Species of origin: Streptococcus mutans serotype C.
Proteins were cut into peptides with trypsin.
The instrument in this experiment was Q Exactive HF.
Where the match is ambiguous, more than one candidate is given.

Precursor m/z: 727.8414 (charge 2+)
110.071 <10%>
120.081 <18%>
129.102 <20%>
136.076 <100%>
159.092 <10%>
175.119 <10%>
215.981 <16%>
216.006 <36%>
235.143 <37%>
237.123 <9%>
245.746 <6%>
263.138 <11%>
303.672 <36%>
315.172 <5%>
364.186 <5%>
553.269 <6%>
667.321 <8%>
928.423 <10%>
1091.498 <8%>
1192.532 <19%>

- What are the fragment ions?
  553.27	y4
667.32	y5 +N
928.42	y7 +NF
1091.50	y8 +Y
1192.53	y9 +T
263.14	b2 +VY
364.19	b3 +T
129.10	y1-H2O
235.14	a2
120.08	imm(F)
136.08	imm(Y)
159.09	imm(W)

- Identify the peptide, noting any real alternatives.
  VYTYNFNGYWK
Confidence in the match: 99%
Runners-up: none